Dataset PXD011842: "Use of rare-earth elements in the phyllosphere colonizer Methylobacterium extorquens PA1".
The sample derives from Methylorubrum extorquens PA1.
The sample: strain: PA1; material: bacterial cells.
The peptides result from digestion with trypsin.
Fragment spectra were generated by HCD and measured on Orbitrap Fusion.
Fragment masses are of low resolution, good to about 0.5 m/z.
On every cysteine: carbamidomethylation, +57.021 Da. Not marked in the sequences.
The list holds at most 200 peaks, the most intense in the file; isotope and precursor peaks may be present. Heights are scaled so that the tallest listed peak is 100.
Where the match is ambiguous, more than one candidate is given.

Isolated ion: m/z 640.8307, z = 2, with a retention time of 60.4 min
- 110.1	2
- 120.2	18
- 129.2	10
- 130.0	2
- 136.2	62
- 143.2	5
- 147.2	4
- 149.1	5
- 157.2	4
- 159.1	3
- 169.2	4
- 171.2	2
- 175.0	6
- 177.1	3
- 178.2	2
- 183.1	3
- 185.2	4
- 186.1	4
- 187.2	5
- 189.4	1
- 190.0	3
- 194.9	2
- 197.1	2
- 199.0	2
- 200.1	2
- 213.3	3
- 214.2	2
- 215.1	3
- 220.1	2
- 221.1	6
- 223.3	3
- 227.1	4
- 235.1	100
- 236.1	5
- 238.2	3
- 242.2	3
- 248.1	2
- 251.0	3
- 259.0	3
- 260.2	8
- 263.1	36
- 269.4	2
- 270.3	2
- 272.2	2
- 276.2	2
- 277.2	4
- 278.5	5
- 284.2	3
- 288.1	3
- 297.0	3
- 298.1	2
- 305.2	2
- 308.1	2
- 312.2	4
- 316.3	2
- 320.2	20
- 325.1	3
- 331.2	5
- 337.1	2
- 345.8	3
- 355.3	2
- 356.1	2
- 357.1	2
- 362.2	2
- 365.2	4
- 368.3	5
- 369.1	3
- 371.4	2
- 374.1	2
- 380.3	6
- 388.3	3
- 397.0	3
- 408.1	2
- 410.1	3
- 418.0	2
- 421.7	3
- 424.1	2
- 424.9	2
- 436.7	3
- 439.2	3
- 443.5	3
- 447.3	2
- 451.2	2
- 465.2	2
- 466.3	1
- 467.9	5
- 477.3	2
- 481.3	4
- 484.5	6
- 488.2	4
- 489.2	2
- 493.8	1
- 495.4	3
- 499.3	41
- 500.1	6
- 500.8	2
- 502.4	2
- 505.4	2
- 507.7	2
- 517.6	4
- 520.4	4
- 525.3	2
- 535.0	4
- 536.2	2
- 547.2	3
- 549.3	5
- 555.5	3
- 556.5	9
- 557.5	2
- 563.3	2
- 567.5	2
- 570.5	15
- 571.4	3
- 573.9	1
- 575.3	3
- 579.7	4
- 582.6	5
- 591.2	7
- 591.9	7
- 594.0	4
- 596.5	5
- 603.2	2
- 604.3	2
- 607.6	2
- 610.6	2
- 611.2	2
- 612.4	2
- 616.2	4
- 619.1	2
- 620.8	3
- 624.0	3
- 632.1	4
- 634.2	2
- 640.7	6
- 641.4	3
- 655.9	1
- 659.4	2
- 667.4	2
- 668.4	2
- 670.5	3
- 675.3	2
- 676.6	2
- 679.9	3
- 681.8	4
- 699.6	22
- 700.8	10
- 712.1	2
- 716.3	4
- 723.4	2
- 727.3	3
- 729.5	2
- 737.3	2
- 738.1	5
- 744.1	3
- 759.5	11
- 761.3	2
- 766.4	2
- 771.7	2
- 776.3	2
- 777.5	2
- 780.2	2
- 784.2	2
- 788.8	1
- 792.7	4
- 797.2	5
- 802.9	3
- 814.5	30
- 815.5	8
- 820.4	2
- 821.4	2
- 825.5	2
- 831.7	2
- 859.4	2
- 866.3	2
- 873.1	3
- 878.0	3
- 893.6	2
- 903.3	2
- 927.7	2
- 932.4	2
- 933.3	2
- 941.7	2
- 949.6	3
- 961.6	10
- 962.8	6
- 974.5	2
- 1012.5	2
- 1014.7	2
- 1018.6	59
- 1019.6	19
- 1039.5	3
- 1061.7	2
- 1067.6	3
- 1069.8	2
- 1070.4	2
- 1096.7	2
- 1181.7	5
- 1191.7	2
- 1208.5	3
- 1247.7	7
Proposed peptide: VYGFDEAPAALK (confidence 0.99)
Modifications: none
Calculated mass: 1279.6449 Da
Precursor mass error: +1.6 ppm
Matched intensity: 49%
Backbone bonds with an ion: 9 of 11
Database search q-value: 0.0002
Observed mass: 1279.647 Da
What each peak is: 120.2 (immonium F), 129.2 (y1-H2O), 136.2 (immonium Y), 147.2 (y1), 235.1 (a2), 242.2 (y2-H2O), 260.2 (y2), 263.1 (b2), 320.2 (b3), 331.2 (y3), 439.2 (a4), 499.3 (y5), 570.5 (y6), 571.4 (y6 isotope), 699.6 (y7), 700.8 (y7 isotope), 814.5 (y8), 815.5 (y8 isotope), 932.4 (b9-H2O), 933.3 (b9-H2O isotope), 961.6 (y9), 962.8 (y9 isotope), 1018.6 (y10), 1019.6 (y10 isotope)